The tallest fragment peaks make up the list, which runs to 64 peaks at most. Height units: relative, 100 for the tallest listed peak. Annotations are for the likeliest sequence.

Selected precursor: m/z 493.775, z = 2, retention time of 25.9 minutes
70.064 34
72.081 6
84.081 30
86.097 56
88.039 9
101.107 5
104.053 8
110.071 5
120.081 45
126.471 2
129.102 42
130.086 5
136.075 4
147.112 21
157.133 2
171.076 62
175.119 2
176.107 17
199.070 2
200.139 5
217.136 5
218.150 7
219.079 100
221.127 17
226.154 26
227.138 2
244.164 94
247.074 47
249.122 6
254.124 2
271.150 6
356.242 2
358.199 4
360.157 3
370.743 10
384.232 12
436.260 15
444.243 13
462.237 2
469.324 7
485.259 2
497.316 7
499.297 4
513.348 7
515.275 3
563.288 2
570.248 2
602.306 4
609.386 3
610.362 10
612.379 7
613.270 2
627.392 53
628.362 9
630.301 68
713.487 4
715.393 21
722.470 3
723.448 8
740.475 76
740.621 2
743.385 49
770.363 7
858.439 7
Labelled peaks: 147.112 (y1), 244.164 (y2), 513.348 (y4), 627.392 (y5), 740.475 (y6), 370.743 (y6++), 436.260 (y7++), 247.074 (b2), 360.157 (b3), 630.301 (b5), 743.385 (b6), 129.102 (y1-H2O), 130.086 (y1-NH3), 226.154 (y2-H2O), 227.138 (y2-NH3), 610.362 (y5-NH3), 723.448 (y6-NH3), 613.270 (b5-NH3), 88.039 (a1), 219.079 (a2), 602.306 (a5), 715.393 (a6), 485.259 (precursor-NH3++), 271.150 (int(NR)), 384.232 (int(LNR)), 497.316 (int(LNRI)), 515.275 (int(MLNR)), 70.064 (immonium P), 84.081 (immonium K-NH3), 86.097 (immonium L/I), 101.107 (immonium K), 104.053 (immonium M)
Candidate: DMLNRIPK
Certainty: 99%
Alternative assignments: none close
Mods: none
Calculated monoisotopic mass: 985.5379 Da
Backbone bonds with an ion: 7 of 7
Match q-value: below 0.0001
From protein: Vacuolar proton pump subunit B (SMACR_06242, A0A8S8ZRD6)
Residues: 465-472
Taxon: Sordaria macrospora
Measured neutral mass: 985.535 Da
Order taken from the database: none

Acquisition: The biological material was derived from Sordaria macrospora. Conditions of this sample: strain: R19027 (wild type); genotype: wild type; genome: PRJNA391581; material: mycelium; time: 7 days; medium: BMM liquid medium; method: trypsin digestion, pH 8. The peptides come from proteins digested with trypsin.